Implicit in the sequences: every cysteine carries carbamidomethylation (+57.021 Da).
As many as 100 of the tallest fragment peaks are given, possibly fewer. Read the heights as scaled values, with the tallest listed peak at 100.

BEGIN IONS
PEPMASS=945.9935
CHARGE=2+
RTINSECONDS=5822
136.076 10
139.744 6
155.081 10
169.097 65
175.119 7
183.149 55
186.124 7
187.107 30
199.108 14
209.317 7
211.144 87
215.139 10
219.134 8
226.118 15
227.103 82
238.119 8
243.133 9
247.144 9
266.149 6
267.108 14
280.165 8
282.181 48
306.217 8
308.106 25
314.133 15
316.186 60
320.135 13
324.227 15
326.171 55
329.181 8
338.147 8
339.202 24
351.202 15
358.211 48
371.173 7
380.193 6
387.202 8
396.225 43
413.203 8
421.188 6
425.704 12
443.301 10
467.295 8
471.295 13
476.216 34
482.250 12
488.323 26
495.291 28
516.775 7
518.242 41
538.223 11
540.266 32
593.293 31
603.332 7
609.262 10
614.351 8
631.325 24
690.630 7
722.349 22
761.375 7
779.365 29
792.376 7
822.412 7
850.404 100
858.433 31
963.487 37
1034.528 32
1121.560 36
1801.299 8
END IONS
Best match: HEAAEALGAIASPEVVDVL
Chance of being right: 0.99
Could also be: nothing close
Molecular formula: C83H135N21O29
Share of listed intensity explained: 30%
Protein: Deoxyhypusine hydroxylase (LIA1, P47120)
Residues: 270-288
Measured neutral mass: 1889.972 Da
Termini: one end was not made by the enzyme
Residues the ladder does not order: H1-E2, A4-E5, P13-L19
What each peak is:
267.108 b2+
314.133 int SPE
320.135 b3-H2O+
326.171 int PEV
338.147 b3+
413.203 int SPEV
425.704 b9++
482.250 b10++
538.223 b5+
540.266 int PEVVD
609.262 b6+
722.349 b7+
779.365 b8+
822.412 a9+
850.404 b9+
963.487 b10+
1034.528 b11+
1121.560 b12+

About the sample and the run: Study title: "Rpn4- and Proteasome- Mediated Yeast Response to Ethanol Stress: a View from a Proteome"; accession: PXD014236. Sample species: Saccharomyces cerevisiae. Sample conditions: medium: YPD. Proteins were cut into peptides with trypsin. MS used: Q Exactive HF.